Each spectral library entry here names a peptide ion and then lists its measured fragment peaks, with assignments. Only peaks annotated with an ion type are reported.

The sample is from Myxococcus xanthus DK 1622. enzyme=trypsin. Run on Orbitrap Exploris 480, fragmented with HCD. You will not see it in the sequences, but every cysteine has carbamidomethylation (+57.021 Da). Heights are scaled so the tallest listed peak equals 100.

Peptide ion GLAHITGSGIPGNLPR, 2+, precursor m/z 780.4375
272.172; 12 <y2>
322.191; 9 <internal LAH>
351.214; 23 <a4>
379.209; 53 <b4>
464.299; 25 <a5>
492.294; 50 <b5>
593.343; 19 <b6>
653.375; 52 <y6>
659.866; 33 <y13^2+>
695.388; 9 <y14^2+>
737.398; 9 <b8>
794.419; 7 <b9>
823.485; 14 <y8>
907.497; 25 <b10>
910.513; 9 <y9>
967.533; 38 <y10>
1068.581; 100 <y11>
1181.665; 40 <y12>
Certainty: high, 99%

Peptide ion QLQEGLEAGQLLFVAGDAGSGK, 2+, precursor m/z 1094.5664
257.124; 35 <internal AGQ>
258.107; 46 <internal QE>
315.128; 14 <internal QEG>
348.188; 15 <y4>
353.180; 26 <b3-NH3>
370.209; 16 <b3>
419.221; 24 <y5>
481.239; 10 <b4-H2O>
482.227; 18 <b4-NH3>
499.253; 15 <b4>
539.245; 51 <b5-NH3>
556.268; 11 <b5>
591.273; 58 <y7>
652.326; 23 <b6-NH3>
662.311; 85 <y8>
669.360; 12 <b6>
761.378; 51 <y9>
780.383; 11 <b7-H2O>
798.402; 23 <b7>
869.423; 14 <b8>
908.447; 72 <y10>
909.430; 32 <b9-NH3>
973.981; 10 <y20^2+>
1021.528; 57 <y11>
1054.496; 11 <b10>
1085.571; 100 <precursor-H2O^2+>
1134.614; 45 <y12>
1150.577; 18 <b11-NH3>
1167.595; 16 <b11>
1262.668; 18 <y13>
1263.636; 15 <b12-NH3>
1319.696; 75 <y14>
1390.736; 68 <y15>
1519.773; 60 <y16>
1632.832; 13 <y17>
1689.875; 43 <y18>
1818.914; 30 <y19>
Certainty: high, 99%